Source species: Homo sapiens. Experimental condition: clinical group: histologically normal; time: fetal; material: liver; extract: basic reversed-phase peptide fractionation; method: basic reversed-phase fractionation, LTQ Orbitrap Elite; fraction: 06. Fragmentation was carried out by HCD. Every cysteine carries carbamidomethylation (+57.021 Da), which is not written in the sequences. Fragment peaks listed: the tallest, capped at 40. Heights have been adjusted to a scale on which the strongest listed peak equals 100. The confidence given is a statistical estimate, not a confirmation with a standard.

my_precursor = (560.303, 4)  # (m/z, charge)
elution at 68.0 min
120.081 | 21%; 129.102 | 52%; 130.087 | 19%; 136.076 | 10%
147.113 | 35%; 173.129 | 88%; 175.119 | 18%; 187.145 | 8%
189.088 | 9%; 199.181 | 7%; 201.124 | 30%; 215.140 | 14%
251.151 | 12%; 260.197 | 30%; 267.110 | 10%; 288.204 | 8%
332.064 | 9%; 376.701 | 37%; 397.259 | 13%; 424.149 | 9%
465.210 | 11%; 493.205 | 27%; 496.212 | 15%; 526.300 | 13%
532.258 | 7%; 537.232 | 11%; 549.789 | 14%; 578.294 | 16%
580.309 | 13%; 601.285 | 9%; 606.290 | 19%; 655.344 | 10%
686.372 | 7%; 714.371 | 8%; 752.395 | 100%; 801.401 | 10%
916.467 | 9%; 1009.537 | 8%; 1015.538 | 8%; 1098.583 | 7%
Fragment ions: y1 (147.113) | y2 (260.197) | y3 (397.259) | y4 (526.300) | y5 (655.344) | y6 (752.395) | y6(2+) (376.701) | y9 (1009.537) | b2 (201.124) | b6 (686.372) | b7 (801.401) | b9 (1015.538) | y1-H2O (129.102) | y1-NH3 (130.087) | b10-H2O(2+) (549.789) | a2 (173.129) | internal IT-CO (187.145) | internal IT (215.140) | internal HI (251.151) | internal EH (267.110) | internal PEEH (493.205) | internal PEEHI (606.290)
Candidate peptides:
- TVDEKLDITTLTGVPEEHIK (99%)
Monoisotopic mass: 2237.1791 Da
Bonds covered: 11 of 19
Protein: NADH dehydrogenase [ubiquinone] iron-sulfur protein 4, mitochondrial (NDUFS4, O43181)
Protein's organism: Homo sapiens
Measured neutral mass: 2237.183 Da
Order taken from the database: T1-V2, D3-L6, I8-T9, T10-L11, T12-V14